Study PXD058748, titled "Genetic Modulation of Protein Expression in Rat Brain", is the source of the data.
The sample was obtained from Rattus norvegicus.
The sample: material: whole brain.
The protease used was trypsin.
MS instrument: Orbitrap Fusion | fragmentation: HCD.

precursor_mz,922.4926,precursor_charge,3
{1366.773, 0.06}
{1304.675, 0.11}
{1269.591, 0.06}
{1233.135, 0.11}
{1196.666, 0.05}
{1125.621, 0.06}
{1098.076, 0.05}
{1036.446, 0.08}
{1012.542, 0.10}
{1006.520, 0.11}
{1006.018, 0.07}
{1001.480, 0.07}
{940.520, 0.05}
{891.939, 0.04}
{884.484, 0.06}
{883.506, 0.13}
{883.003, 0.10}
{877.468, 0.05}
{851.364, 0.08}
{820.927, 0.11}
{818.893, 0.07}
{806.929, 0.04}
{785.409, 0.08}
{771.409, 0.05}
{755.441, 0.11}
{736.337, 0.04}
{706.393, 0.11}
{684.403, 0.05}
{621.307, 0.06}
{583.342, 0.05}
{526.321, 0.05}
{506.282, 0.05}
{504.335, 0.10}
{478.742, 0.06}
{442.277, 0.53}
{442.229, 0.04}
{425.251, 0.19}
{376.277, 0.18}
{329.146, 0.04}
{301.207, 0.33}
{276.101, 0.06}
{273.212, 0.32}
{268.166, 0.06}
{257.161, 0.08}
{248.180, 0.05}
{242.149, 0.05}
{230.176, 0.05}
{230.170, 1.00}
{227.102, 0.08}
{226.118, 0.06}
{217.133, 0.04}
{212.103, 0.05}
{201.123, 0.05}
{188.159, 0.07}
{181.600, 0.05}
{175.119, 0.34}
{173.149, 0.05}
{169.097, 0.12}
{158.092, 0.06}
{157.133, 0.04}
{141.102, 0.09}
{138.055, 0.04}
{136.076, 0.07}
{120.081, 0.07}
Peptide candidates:
* (+229.16)-APQGSSEDRELGLALQEALEPAVR (99%)
Calculated monoisotopic mass: 2764.4558 Da | Mass error: +0.1 ppm | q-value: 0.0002 | Protein match: Exosome complex component MTR3 (Exosc6, D3ZW38) | Protein positions: 112-135 | Protein's organism: Rattus norvegicus | Measured neutral mass: 2764.456 Da | Residues whose order the peaks leave open: P2-Q3, S5-E7, R9-L11, G12-L13, P21-V23
Assigned peaks: 141.10 = internal-PA-CO; 158.09 = y1-NH3; 169.10 = internal-PA; 175.12 = y1; 226.12 = internal-PQ; 227.10 = internal-EP; 230.17 = cleaved tag; 242.15 = internal-LQ; 257.16 = y2-NH3; 268.17 = internal-PAV; 273.21 = a1; 301.21 = b1; 329.15 = internal-QEA; 425.25 = y4-NH3; 442.23 = internal-ALQE; 442.28 = y4; 526.32 = b3; 583.34 = b4; 684.40 = y6; 755.44 = y7; 785.41 = b13++; 820.93 = b14++; 877.47 = b15++; 883.00 = y16++; 883.51 = y16++ 13C; 884.48 = y8; 940.52 = y17++; 1001.48 = b8; 1006.02 = b17++; 1006.52 = b17++ 13C; 1012.54 = y9; 1098.08 = b19++; 1125.62 = y10; 1196.67 = y11; 1233.14 = y23++; 1269.59 = b10-NH3; 1366.77 = y13